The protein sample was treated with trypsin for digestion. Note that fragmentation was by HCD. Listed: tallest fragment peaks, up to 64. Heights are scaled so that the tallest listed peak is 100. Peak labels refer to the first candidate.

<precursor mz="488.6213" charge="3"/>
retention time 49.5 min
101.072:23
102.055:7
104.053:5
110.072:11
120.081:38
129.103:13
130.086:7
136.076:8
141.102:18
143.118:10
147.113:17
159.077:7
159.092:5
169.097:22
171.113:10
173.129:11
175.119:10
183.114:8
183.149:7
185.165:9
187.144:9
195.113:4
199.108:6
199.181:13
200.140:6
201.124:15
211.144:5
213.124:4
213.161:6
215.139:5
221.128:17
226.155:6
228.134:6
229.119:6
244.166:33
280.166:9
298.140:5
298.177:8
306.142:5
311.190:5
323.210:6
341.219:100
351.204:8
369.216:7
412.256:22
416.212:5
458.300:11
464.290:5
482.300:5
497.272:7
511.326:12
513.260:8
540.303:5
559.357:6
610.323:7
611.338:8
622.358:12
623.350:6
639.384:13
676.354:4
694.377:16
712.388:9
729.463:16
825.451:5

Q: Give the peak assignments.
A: 341.219 y3 | 244.166 y2 | 101.072 imm(Q) | 169.097 b2 | 412.256 y4 | 141.102 a2 | 147.113 y1 | 694.377 b7-H2O | 201.124 internal-LS | 129.103 y1-H2O | 639.384 y6 | 622.358 y6-NH3 | 511.326 y5 | 173.129 internal-LS-CO | 171.113 y3^2+ | 712.388 b7 | 187.144 internal-TI-CO | 280.166 internal-PLS-H2O | 298.177 internal-PLS | 351.204 b4-H2O | 611.338 b6 | 183.114 internal-LS-H2O | 102.055 imm(E) | 369.216 b4 | 130.086 y1-NH3 | 183.149 internal-PL-CO | 200.140 internal-QV-CO | 226.155 y2-H2O | 323.210 y3-H2O | 228.134 internal-QV | 211.144 internal-PL | 540.303 internal-PLSIE | 482.300 b5 | 464.290 b5-H2O | 215.139 internal-TI | 195.113 internal-PP

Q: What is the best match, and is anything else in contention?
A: APLSIETIQVAPPK
Assignment confidence: almost certain, 99%

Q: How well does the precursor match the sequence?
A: The m/z calculates to 488.6205, so the error is +1.7 ppm.